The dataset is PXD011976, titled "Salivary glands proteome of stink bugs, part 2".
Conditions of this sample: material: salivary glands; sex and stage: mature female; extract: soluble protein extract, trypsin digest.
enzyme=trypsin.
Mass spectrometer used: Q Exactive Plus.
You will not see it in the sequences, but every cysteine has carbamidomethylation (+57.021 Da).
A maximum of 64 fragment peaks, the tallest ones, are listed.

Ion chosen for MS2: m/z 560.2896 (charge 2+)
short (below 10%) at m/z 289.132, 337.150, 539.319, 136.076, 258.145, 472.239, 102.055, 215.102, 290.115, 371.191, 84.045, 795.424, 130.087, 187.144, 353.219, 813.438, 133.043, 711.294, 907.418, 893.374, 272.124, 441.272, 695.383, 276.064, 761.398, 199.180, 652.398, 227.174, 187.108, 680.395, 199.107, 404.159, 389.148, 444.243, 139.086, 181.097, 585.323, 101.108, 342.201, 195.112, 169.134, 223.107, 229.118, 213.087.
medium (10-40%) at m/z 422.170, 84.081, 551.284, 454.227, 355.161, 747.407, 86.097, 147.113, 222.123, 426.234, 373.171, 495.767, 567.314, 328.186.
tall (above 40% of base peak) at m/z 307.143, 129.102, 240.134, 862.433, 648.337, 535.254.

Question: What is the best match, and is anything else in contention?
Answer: EKDVIIDCK (0.99)

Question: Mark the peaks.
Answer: imm. E-H2O at 84.045 | imm. K-NH3 at 84.081 | imm. L/I at 86.097 | imm. K at 101.108 | a1 at 102.055 | y1-H2O at 129.102 | y1-NH3 at 130.087 | imm. C(cam) at 133.043 | y1 at 147.113 | internal-DV-CO at 187.108 | internal-II-CO at 199.180 | internal-DV at 215.102 | internal-II at 227.174 | internal-ID at 229.118 | b2-H2O at 240.134 | b2 at 258.145 | internal-DC at 276.064 | y2-H2O at 289.132 | y2-NH3 at 290.115 | y2 at 307.143 | internal-DVI at 328.186 | internal-IID at 342.201 | b3-H2O at 355.161 | b3 at 373.171 | internal-IDC at 389.148 | y3-H2O at 404.159 | y3 at 422.170 | internal-DVII at 441.272 | a4 at 444.243 | b4-H2O at 454.227 | b4 at 472.239 | y8++ at 495.767 | y4 at 535.254 | prec-H2O++ at 551.284 | b5-H2O at 567.314 | b5 at 585.323 | y5 at 648.337 | b6-H2O at 680.395 | y6 at 747.407 | b7-H2O at 795.424 | b7 at 813.438 | y7 at 862.433

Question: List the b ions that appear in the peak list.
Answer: b2, b3, b4, b5 and b7.

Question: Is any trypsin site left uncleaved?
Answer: Total missed: 1 (after K2).

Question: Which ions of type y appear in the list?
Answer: y1, y2, y3, y4, y5, y6, y7 and y8.

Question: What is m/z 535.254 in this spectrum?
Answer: At m/z 535.254 the ion is y4, which denotes the last 4 residues (IDCK), charge 1+.